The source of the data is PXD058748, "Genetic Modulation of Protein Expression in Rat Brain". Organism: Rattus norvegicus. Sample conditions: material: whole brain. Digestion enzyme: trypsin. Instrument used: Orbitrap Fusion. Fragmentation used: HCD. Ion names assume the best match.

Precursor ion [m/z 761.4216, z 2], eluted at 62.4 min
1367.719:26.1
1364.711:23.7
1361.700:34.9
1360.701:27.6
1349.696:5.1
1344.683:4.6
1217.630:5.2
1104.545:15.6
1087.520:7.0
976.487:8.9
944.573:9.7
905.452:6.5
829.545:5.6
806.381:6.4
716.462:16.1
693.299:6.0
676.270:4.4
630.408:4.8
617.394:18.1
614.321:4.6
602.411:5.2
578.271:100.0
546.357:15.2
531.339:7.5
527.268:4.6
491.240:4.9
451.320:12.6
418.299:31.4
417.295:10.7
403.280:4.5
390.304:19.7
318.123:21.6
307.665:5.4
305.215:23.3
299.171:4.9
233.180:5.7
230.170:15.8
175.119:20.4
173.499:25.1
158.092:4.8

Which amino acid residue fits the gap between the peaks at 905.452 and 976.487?
The observed gap, 71.035, agrees with the residue mass of alanine (A), 71.037.

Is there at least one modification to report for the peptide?
Yes, the peptide carries a TMTpro tag on the N-terminus and carbamidomethylation on C10.

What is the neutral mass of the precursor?
Mass (neutral) 1520.829 Da, computed as (m/z − 1.00728) × 2.

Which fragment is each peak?
ion	m/z
y1 +R	175.119
y4 +GVC[Carbamidomethyl]	491.240
y5 +S	578.271
y6 +D	693.299
y7 +I	806.381
y8 +V	905.452
y9 +A	976.487
y10 +Q	1104.545
b1 +[TMTpro]-I	418.299
b2 +Q	546.357
b3 +A	617.394
b4 +V	716.462
b5 +I	829.545
b6 +D	944.573
y1-NH3	158.092
y2-NH3	318.123
y6-NH3	676.270
y10-NH3	1087.520
a1	390.304
int(QAV)	299.171
intact tag	305.215

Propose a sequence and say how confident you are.
1. [TMTpro]-IQAVIDSGVC[Carbamidomethyl]R - confident, 99%

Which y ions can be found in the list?
y1, y4, y5, y6, y7, y8, y9 and y10.

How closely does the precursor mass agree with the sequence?
The theoretical m/z is 761.4226, which gives an error of -1.3 ppm.

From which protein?
Importin subunit alpha (Kpna6, Q3KR98), residues 292 to 302.

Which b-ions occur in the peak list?
b1, b2, b3, b4, b5 and b6.